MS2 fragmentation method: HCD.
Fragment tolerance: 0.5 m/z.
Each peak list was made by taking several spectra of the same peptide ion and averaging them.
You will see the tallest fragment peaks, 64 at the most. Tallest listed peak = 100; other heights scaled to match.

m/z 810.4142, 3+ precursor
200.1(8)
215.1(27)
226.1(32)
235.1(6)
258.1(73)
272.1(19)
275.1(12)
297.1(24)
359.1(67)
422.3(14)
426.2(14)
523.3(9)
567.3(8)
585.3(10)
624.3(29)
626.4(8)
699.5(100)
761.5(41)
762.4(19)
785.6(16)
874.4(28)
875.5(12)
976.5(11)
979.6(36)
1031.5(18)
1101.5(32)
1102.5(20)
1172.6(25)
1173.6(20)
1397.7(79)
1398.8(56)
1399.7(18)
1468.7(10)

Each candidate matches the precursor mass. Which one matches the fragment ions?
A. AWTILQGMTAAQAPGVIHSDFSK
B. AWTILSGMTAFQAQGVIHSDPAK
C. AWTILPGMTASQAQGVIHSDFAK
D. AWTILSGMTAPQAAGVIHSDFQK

D

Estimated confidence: 0.99
What each peak is: 258.1 = b2, 275.1 = y2, 359.1 = b3, 422.3 = y3, 567.3 = b5-H2O, 585.3 = b5, 624.3 = y5, 699.5 = y13++, 761.5 = y6, 762.4 = y6 iso1, 785.6 = y15++, 874.4 = y7, 875.5 = y7 iso1, 979.6 = y19++, 1101.5 = y10, 1102.5 = y10 iso1, 1172.6 = y11, 1173.6 = y11 iso1, 1397.7 = y13, 1398.8 = y13 iso1, 1468.7 = y14